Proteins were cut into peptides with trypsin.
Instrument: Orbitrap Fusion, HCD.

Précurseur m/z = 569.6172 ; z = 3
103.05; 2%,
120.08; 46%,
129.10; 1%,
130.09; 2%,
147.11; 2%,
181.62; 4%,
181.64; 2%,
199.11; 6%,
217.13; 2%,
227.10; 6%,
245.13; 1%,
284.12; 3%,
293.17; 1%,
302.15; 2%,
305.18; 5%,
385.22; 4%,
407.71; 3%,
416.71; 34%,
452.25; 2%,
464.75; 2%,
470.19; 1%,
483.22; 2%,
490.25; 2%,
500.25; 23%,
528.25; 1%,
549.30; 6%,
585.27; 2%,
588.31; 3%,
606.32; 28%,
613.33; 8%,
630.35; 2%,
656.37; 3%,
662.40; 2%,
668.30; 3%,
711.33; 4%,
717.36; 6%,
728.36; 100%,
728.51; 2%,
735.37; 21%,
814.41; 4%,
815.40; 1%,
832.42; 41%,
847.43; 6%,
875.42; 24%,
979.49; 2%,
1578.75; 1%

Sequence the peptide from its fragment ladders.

Precursor neutral mass is 1705.830 Da (m/z 569.6172, charge state 3+).

The y series goes from the C-terminus, and its starting value is water plus a proton (19.018):
y1 147.11: +128.09 = K
y3 305.18: +158.07 = a mass that would fit A + S, or G + T
y4 452.25: +147.07 = F
y5 549.30: +97.05 = P
y6 606.32: +57.02 = G
y7 735.37: +129.05 = E
y8 832.42: +97.05 = P
y9 979.49: +147.07 = F
From: last y ion; to: whole peptide (MH+); difference: 727.35 = an open gap

b-ion ladder, read starting at the N-terminus, from a single proton (1.007):
b 385.22: +384.21 = an open gap
b 500.25: +115.03 = D
b 613.33: +113.08 = L/I
b 728.36: +115.03 = D
b 875.42: +147.06 = F

Combined: <384.21>DLDFPEGPF<158.07>K. These steps give only the mass of each gap. Read L as L or I.

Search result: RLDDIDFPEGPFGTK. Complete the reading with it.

- RLD: calculated 384.212, observed 384.21
- GT: calculated 158.069, observed 158.07
The peptide's calculated mass is 1705.831 Da.

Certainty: 99%
Annotated peaks: imm. F 120.08; y1-H2O 129.10; y1-NH3 130.09; y1 147.11; int. PE-CO 199.11; int. FP-CO 217.13; int. PE 227.10; int. FP 245.13; int. PEG 284.12; int. GPF 302.15; y3 305.18; b3 385.22; y8-H2O++ 407.71; y8++ 416.71; y4 452.25; b4-NH3 483.22; y9++ 490.25; b4 500.25; y5 549.30; int. PEGPFG 585.27; y6-H2O 588.31; y6 606.32; b5 613.33; b6-NH3 711.33; y7-H2O 717.36; b6 728.36; y7 735.37; y8-H2O 814.41; y8 832.42; a7 847.43; b7 875.42; y9 979.49